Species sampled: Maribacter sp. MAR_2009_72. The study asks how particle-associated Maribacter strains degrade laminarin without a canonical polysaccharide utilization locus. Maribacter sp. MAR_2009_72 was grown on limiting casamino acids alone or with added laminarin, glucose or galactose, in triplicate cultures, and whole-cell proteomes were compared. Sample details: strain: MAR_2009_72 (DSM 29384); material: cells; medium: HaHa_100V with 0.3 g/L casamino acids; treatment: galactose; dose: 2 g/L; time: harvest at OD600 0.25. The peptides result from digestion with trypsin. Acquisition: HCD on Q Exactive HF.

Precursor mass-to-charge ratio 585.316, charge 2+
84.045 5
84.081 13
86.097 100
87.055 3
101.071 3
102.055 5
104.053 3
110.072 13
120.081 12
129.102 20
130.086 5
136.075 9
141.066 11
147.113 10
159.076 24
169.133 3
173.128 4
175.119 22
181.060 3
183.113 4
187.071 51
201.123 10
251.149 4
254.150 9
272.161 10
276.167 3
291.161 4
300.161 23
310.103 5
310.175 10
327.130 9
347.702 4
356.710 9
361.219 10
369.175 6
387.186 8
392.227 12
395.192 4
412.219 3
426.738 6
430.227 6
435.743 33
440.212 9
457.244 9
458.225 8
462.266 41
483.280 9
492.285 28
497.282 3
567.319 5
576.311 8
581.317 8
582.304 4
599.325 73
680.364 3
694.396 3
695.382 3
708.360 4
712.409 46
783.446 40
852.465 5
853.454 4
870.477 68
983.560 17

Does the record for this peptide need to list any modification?
None to report.

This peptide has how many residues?
11 residues.

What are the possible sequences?
1. GELSALHTSVR (confidence 0.99)

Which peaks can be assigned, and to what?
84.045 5 Imm-E-H2O
84.081 13 none
86.097 100 Imm-L/I
87.055 3 none
101.071 3 none
102.055 5 Imm-E
104.053 3 none
110.072 13 Imm-H
120.081 12 none
129.102 20 none
130.086 5 none
136.075 9 none
141.066 11 none
147.113 10 none
159.076 24 a2
169.133 3 none
173.128 4 LS-CO internal
175.119 22 y1
181.060 3 none
183.113 4 LS-H2O internal
187.071 51 b2
201.123 10 LS internal
251.149 4 LH internal
254.150 9 none
272.161 10 a3
276.167 3 none
291.161 4 y5-H2O++
300.161 23 none
310.103 5 none
310.175 10 none
327.130 9 none
347.702 4 y6-H2O++
356.710 9 y6++
361.219 10 y3
369.175 6 b4-H2O
387.186 8 b4
392.227 12 y7++
395.192 4 none
412.219 3 none
426.738 6 y8-H2O++
430.227 6 a5
435.743 33 y8++
440.212 9 b5-H2O
457.244 9 none
458.225 8 b5
462.266 41 y4
483.280 9 y9-H2O++
492.285 28 y9++
497.282 3 none
567.319 5 none
576.311 8 precursor-H2O++
581.317 8 y5-H2O
582.304 4 y5-NH3
599.325 73 y5
680.364 3 none
694.396 3 y6-H2O
695.382 3 y6-NH3
708.360 4 b7
712.409 46 y6
783.446 40 y7
852.465 5 y8-H2O
853.454 4 y8-NH3
870.477 68 y8
983.560 17 y9

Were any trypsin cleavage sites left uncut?
None present.